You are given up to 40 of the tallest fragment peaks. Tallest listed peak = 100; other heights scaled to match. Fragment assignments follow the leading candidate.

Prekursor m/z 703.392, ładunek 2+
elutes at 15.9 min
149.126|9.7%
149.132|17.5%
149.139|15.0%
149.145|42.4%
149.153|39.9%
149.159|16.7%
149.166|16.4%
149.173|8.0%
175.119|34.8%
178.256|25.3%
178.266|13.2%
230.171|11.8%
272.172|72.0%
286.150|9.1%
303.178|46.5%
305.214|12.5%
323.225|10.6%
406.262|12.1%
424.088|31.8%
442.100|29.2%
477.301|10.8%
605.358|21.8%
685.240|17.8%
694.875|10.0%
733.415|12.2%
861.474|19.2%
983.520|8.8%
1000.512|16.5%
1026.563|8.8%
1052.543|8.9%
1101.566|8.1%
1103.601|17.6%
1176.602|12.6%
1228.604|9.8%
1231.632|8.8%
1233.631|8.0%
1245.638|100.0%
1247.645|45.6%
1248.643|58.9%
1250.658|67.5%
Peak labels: 175.119 is y1 | 303.178 is y2 | 1000.512 is y8 | 406.262 is b1 | 477.301 is b2 | 605.358 is b3 | 733.415 is b4 | 861.474 is b5 | 1103.601 is b7 | 286.150 is y2-17 | 694.875 is p-17(2+) | 305.214 is whole tag
First choice: [+304.2071]-TAQQQLEQR
Chance of being right: 99%
Not ruled out: -
Calculated monoisotopic mass: 1404.7646 Da
Backbone bonds with an ion: 7 of 8
Protein: Ermin (Ermn, Q5EBJ4)
Protein's organism: Mus musculus
Observed mass: 1404.769 Da
Order not shown by the fragments: L6-E7

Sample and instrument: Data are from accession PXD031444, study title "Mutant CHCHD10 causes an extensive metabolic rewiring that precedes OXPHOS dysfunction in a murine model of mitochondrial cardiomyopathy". The sample comes from Mus musculus. Protease: trypsin. Setup: Orbitrap Fusion Lumos, HCD.